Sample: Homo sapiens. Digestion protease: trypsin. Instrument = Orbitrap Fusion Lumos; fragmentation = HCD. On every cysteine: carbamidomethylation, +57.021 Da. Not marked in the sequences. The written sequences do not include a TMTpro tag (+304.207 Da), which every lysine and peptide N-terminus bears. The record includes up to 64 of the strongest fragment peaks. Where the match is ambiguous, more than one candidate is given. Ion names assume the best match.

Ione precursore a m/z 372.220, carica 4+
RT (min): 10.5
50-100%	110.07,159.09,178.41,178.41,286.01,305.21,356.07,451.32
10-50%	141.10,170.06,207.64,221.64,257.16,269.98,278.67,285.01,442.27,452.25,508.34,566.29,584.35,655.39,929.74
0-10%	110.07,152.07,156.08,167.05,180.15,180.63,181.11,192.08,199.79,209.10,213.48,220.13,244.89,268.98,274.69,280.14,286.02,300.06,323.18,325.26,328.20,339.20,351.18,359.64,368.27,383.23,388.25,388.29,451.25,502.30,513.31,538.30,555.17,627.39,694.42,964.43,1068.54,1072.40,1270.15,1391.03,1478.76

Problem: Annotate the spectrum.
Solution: 451.32 [y1 +K]; 508.34 [y2 +G]; 694.42 [y3 +W]; 442.27 [b1 +H]; 221.64 [b1++]; 513.31 [b2 +A]; 257.16 [b2++]; 584.35 [b3 +A]; 655.39 [b4 +A]; 328.20 [b4++]; 339.20 [y3-NH3++]; 627.39 [a4]; 280.14 [internal AAH]; 351.18 [internal AAAH]; 110.07 [Imm-H]; 159.09 [Imm-W]; 305.21 [tag ion]

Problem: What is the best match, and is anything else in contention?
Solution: HAAAHWGK
Est. probability: 99%

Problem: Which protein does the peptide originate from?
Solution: Protein phosphatase 1 regulatory subunit 12A (PPP1R12A, O14974), residues 237 to 244.

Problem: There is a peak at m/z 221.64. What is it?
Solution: m/z 221.64 is identified as b1++, representing the first residue (H), charge 2+.

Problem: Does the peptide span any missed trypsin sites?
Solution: Missed sites: 0.

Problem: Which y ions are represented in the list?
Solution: y1, y2 and y3.